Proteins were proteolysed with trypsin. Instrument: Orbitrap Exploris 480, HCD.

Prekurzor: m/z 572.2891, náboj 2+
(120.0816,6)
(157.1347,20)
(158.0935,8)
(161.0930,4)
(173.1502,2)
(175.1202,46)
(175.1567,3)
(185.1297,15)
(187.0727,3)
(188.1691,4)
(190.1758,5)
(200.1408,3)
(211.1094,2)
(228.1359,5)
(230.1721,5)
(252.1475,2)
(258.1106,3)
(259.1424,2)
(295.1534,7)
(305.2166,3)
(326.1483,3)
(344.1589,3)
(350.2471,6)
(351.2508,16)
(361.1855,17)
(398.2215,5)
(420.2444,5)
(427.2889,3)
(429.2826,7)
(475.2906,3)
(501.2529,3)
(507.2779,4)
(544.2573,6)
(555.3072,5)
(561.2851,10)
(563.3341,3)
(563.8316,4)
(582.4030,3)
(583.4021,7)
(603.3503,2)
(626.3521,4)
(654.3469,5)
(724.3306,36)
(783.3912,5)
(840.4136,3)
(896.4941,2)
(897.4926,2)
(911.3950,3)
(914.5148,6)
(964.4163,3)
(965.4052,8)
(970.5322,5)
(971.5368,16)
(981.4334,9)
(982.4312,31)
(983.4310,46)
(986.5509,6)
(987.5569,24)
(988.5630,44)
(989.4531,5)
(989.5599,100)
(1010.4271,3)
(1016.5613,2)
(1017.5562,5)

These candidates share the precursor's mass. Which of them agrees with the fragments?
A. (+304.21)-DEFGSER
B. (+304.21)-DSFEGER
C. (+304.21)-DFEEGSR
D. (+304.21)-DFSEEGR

(+304.21)-DSFEGER, labeled B. b and y ions that find a matching peak: 4 for A, 8 for B, 3 for C and 6 for D.

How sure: firm
Peak annotations:
120.0816: imm. F
158.0935: y1-NH3
175.1202: y1
305.2166: intact tag
344.1589: y3-NH3
361.1855: y3
420.2444: b1
507.2779: b2
626.3521: a3
654.3469: b3
724.3306: y6
783.3912: b4
840.4136: b5